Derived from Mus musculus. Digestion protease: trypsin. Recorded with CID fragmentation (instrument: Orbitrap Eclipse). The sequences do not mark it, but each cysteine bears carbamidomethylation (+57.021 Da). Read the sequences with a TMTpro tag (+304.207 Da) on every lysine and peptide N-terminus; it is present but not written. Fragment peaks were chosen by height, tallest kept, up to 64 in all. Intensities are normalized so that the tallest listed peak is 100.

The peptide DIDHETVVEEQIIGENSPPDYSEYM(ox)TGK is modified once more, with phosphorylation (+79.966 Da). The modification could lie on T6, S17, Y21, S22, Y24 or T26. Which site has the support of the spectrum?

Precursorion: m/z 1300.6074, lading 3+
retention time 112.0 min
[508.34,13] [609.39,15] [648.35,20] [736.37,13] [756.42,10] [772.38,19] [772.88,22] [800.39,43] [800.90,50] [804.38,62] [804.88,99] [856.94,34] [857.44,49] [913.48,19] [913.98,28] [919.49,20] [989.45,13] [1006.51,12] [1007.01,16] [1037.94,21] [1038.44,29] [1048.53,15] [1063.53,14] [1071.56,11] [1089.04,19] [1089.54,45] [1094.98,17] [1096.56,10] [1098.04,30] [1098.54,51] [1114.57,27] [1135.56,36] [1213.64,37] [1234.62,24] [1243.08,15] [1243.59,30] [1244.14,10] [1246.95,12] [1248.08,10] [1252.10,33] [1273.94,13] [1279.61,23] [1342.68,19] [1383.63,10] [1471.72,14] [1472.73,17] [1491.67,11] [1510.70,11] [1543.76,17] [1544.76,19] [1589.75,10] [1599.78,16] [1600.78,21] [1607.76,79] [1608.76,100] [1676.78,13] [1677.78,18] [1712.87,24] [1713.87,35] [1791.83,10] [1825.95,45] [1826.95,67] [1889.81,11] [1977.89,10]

A fit to y11++ at 804.38, y10+ at 1510.70 and y11+ at 1607.76 is obtained with S17 and not with Y21. Putting the modification on S17 matches y11++ at 804.38, y7+ at 1135.56 and y11+ at 1607.76; putting it on S22 does not. Ion evidence (y11++ at 804.38, y7+ at 1135.56 and y11+ at 1607.76) fits S17, not Y24. S17 bears the modification, and the peptide is DIDHETVVEEQIIGENS(ph)PPDYSEYM(ox)TGK.

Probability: 99%
Fragment ions: 1608.76 [y11+ M+1]; 804.88 [y11++ M+1]; 1607.76 [y11+]; 1826.95 [b13+ M+1]; 804.38 [y11++]; 1098.54 [b17-H3PO4++ M+1]; 800.90 [b11++ M+1]; 857.44 [b12++ M+1]; 1825.95 [b13+]; 800.39 [b11++]; 1213.64 [b8+]; 1135.56 [y7+]; 1713.87 [b12+ M+1]; 856.94 [b12++]; 1098.04 [b17-H3PO4++]; 1038.44 [y15++ M+1]; 913.98 [b13++ M+1]; 1114.57 [b7+]; 1234.62 [y8-CH4SO+]; 1712.87 [b12+]; 772.88 [y11-CH4SO++ M+1]; 1600.78 [b11+ M+1]; 1037.94 [y15++]; 648.35 [b3+]; 919.49 [y5+]; 772.38 [y11-CH4SO++]; 1342.68 [b9+]; 913.48 [b13++]; 1544.76 [y11-CH4SO+ M+1]; 1677.78 [y12-H3PO4+ M+1]; 1543.76 [y11-CH4SO+]; 1472.73 [b10+ M+1]; 1007.01 [b15++ M+1]; 1599.78 [b11+]; 1048.53 [y6+]; 609.39 [y3+]; 1471.72 [b10+]; 1063.53 [b16++]; 508.34 [y2+]; 736.37 [b10++]; 1676.78 [y12-H3PO4+]; 1006.51 [b15++]; 1071.56 [y7-CH4SO+]; 1510.70 [y10+]; 756.42 [y4+]; 1096.56 [b7-H2O+]; 1589.75 [y11-H2O+]